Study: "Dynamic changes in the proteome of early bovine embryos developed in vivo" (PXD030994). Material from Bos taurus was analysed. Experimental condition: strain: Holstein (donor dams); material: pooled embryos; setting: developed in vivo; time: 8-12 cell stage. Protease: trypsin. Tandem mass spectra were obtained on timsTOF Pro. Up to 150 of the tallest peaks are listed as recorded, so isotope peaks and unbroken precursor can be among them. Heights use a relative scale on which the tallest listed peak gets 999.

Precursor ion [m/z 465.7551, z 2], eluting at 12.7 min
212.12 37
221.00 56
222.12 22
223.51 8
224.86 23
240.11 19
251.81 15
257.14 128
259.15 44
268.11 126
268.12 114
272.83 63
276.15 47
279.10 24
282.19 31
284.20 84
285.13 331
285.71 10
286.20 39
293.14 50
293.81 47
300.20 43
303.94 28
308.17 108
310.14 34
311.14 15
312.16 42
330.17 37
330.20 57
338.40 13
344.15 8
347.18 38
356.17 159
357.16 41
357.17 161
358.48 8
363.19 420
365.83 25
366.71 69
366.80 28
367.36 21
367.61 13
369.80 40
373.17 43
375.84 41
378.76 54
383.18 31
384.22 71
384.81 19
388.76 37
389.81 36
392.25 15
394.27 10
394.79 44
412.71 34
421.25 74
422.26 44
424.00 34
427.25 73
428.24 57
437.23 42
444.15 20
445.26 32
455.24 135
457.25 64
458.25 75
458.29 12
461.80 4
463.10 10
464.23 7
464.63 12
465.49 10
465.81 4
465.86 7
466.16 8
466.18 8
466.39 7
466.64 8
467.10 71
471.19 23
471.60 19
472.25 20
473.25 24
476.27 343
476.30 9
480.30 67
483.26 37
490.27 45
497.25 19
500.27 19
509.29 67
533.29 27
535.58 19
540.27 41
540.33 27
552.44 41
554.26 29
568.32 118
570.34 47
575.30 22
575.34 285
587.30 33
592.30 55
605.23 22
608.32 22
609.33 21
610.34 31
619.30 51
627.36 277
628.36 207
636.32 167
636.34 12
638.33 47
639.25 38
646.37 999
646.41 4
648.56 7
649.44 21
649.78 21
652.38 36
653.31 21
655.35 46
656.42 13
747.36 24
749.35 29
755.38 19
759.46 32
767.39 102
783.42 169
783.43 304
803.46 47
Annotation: 276.15 y2, 363.19 y3, 476.27 y4, 575.34 y5, 646.37 y6, 783.43 y7, 285.13 b2, 356.17 b3, 455.24 b4, 568.32 b5, 655.35 b6, 458.25 y4-H2O, 437.23 b4-H2O, 257.14 a2, 540.33 a5, 627.36 a6, 284.20 int. AVL, 308.17 int. HAV, 421.25 int. HAVL, 422.26 int. HAVL 13C, 628.36 a6 13C
Proposed sequence: FHAVLSEK
P(correct): 99%
Modifications: none
Molecular formula: C43H67N11O12
Monoisotopic mass: 929.4971 Da
Error: -1.5 ppm
Explained intensity: 52%
Protein: UDP-glucose ceramide glucosyltransferase-like 1 (UGGT2, A0AAA9RVW3)
Taxon: Bos taurus
Residues whose order the peaks leave open: E7-K8